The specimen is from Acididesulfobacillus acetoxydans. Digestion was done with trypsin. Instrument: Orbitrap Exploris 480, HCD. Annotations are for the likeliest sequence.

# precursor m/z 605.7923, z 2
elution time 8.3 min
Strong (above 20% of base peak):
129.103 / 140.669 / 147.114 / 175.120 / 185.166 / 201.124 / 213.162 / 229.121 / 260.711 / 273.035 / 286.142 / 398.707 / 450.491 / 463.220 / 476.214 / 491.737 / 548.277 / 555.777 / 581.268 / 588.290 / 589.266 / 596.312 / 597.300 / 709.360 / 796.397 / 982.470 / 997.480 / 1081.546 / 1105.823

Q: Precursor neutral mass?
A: It is 1209.570 Da, since (m/z − 1.00728) × 2 gives that value.

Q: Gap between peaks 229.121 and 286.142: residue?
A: A difference of 57.021 is observed; it matches glycine (G), residue mass 57.021.

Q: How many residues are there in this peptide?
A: 10 amino acid residues.

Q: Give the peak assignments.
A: 175.120 (y1 +R) | 581.268 (y4 +YNE) | 709.360 (y5 +K) | 796.397 (y6 +S) | 398.707 (y6^2+) | 463.220 (y7^2+ +E) | 982.470 (y8 +G) | 491.737 (y8^2+) | 548.277 (y9^2+ +L) | 229.121 (b2 +DL) | 286.142 (b3 +G) | 201.124 (a2)

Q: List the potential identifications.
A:
1. DLGESKYNER, probability 99%